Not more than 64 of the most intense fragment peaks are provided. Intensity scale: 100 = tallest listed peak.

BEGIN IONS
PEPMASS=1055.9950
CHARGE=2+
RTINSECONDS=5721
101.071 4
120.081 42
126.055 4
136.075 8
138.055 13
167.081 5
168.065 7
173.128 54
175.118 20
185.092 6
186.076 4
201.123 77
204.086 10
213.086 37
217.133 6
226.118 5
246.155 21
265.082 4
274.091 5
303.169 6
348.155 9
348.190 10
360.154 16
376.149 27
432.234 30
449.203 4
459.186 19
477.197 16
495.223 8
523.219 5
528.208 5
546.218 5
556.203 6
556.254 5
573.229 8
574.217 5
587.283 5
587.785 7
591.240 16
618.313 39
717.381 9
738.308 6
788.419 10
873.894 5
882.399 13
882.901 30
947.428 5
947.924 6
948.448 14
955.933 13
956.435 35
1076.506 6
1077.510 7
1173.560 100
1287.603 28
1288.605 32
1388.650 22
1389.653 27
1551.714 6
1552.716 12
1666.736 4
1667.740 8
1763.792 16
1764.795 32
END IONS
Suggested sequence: TVFPDYTNPQC[+57.0215]AVWWAR [high, 99%]
Mods: carbamidomethylation on C11 | Cleavages seen: 15 of 16 | From protein: Maltase-glucoamylase (MGAM, A0A3Q2LDB5) | Protein positions: 524-540 | Organism: Equus caballus | Residues whose order the peaks leave open: T1-V2
Peak labels:
* 1173.560 = y9
* 201.123 = b2
* 173.128 = a2
* 120.081 = imm. F
* 618.313 = y4
* 213.086 = internal PD
* 1288.605 = y10+i
* 1764.795 = y14+i
* 432.234 = y3
* 1287.603 = y10
* 1389.653 = y11+i
* 376.149 = internal PDY
* 1388.650 = y11
* 246.155 = y2
* 175.118 = y1
* 591.240 = internal PDYTN
* 1763.792 = y14
* 360.154 = internal FPD
* 477.197 = internal PDYT
* 948.448 = y7
* 955.933 = y15^2
* 882.399 = y14^2
* 1552.716 = y12+i
* 788.419 = y6
* 348.190 = b3
* 717.381 = y5
* 136.075 = imm. Y
* 1667.740 = y13+i
* 1077.510 = y8+i
* 587.785 = y9^2+i
* 1551.714 = y12
* 1076.506 = y8
* 947.924 = y15-NH3^2+i
* 185.092 = internal PD-CO
* 587.283 = y9^2
* 523.219 = internal FPDY
* 226.118 = internal PQ
* 556.254 = internal PQC[+57.0215]AV
* 947.428 = y15-NH3^2
* 873.894 = y14-NH3^2
* 1666.736 = y13
* 101.071 = imm. Q

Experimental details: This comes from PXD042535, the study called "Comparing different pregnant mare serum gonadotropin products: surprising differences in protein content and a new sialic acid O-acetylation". Organism: Equus caballus. The study compares the protein composition and the site-specific N-glycosylation of four commercial pregnant mare serum gonadotropin (equine chorionic gonadotropin) products by proteomics. Each product is one run, analysed for protein identification and glycopeptides. Enzymatic digestion was performed using trypsin. Instrument = Q Exactive.